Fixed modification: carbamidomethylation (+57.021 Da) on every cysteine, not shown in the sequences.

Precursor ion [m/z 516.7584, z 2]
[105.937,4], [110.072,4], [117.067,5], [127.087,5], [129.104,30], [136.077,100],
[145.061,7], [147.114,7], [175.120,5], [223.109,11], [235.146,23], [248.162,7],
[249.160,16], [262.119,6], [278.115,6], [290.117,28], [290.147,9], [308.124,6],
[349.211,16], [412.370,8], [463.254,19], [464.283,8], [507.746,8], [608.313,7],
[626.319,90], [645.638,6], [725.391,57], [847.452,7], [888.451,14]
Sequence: GSYVYNTTK (prob. 0.99)
Mods: none | Elemental formula: C46H69N11O16 | Precursor error: +9.6 ppm | Explained intensity: 77% | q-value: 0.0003
Assigned peaks: a(2) at 117.067, y(1)-H2O at 129.104, imm(Y) at 136.077, b(2) at 145.061, y(1) at 147.114, y(2) at 248.162, YN internal at 278.115, b(3)-H2O at 290.117, b(3) at 308.124, y(3) at 349.211, y(4) at 463.254, y(5)-H2O at 608.313, y(5) at 626.319, y(6) at 725.391, y(7) at 888.451

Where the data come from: Digest: trypsin. Acquisition details: instrument Orbitrap Fusion Lumos, fragmentation HCD.